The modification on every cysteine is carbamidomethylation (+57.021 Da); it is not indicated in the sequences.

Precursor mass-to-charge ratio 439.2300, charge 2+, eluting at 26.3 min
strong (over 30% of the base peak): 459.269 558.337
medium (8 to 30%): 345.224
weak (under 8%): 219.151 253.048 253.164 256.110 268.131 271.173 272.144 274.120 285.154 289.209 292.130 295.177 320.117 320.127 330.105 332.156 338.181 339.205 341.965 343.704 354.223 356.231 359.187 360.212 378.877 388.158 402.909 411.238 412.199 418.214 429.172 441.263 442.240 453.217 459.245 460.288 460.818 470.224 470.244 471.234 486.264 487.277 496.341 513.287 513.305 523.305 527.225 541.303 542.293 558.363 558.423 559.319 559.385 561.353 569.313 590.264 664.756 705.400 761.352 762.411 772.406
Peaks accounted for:
- 271.173: y2-NH3+
- 285.154: int NGL
- 292.130: a3+
- 320.127: b3+
- 345.224: y3+
- 442.240: y4-NH3+
- 459.269: y4+
- 541.303: y5-NH3+
- 558.337: y5+
- 590.264: b6+
- 705.400: y6+
- 762.411: y7+
Candidates: {"DGFVNGLR": "secure"}
Theoretical neutral mass: 876.4454 Da | Precursor mass error: +0.1 ppm | Bond coverage: 6 of 7 | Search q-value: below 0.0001 | Precursor neutral mass: 876.445 Da | Order not fixed by the main ion series: L7-R8

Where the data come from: The biological source of the sample is Brucella abortus. The sample: material: cell lysate; extract: Strep-tag affinity pull-down of MpcA (MagStrep XT beads). Proteins were subjected to digestion with trypsin. The data come from timsTOF Pro.